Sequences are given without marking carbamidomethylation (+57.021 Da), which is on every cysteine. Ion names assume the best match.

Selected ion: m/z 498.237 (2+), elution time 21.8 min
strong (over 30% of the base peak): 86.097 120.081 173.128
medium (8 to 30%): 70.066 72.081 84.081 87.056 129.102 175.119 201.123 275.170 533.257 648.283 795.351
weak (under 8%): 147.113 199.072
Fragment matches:
mz,ion
147.113,y1+ +K
275.170,y3+ +GA
533.257,y5+ +EE
648.283,y6+ +D
795.351,y7+ +F
201.123,b2+ +SL
129.102,y1-H2O+
173.128,a2+
84.081,imm. K-NH3
86.097,imm. L/I
120.081,imm. F
Suggested sequence: SLFDEEGAK
Est. probability: 0.99
PTMs: none; Formula: C43H66N10O17; Theoretical neutral mass: 994.4607 Da; Intensity explained: 84%; Bonds covered: 5 of 8; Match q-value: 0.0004; Cleavage: one end was not made by the enzyme; Residues whose order the peaks leave open: S1-L2, G7-A8

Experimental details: Species of origin: Homo sapiens. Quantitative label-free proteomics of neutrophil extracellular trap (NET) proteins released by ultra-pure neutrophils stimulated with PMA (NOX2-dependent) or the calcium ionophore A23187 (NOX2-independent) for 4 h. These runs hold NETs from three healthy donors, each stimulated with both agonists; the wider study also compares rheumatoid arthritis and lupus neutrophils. Conditions of this sample: material: neutrophil extracellular trap proteins (nuclease-released); treatment: A23187 (calcium ionophore); dose: 3.8 µM; time: 4 h stimulation; medium: RPMI 1640 with 2% human AB serum. Enzyme used for proteolysis: trypsin. The instrument was Q Exactive.